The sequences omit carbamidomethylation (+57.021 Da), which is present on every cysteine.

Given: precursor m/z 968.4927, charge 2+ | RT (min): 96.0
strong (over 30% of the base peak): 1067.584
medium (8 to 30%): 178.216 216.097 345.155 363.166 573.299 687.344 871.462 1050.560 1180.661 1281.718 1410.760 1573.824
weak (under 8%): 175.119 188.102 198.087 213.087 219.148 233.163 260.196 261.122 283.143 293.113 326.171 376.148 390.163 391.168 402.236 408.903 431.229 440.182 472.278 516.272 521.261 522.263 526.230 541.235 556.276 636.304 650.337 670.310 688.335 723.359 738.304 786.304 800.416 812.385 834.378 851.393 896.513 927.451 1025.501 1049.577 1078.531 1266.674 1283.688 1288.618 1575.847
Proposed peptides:
- NTFYETLPVAINGNGPTK, probability 0.99
Modifications: none | Error: -1.5 ppm | Cleavages seen: 11 of 17 | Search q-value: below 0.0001 | Taxon: Homo sapiens
Interpreted peaks: 402.236 (y4), 516.272 (y5), 573.299 (y6), 687.344 (y7), 871.462 (y9), 1067.584 (y11), 1180.661 (y12), 1281.718 (y13), 1410.760 (y14), 1573.824 (y15), 216.097 (b2), 363.166 (b3), 526.230 (b4), 556.276 (y6-NH3), 670.310 (y7-NH3), 1049.577 (y11-H2O), 1050.560 (y11-NH3), 198.087 (b2-H2O), 345.155 (b3-H2O), 738.304 (b6-H2O), 851.393 (b7-H2O), 188.102 (a2), 293.113 (int(YE)), 440.182 (int(FYE))

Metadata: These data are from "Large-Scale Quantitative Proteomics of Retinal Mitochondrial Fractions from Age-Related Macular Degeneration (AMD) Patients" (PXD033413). The analysed material came from Homo sapiens. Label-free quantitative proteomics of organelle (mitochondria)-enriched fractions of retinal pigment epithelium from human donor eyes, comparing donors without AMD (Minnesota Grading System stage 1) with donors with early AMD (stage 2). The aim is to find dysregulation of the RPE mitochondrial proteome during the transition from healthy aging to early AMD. Sample conditions: material: retinal pigment epithelium, organelle-enriched fraction; clinical group: early AMD (Minnesota Grading System stage 2). Protease used: trypsin. The mass spectrometer used for acquisition was Orbitrap Fusion Lumos.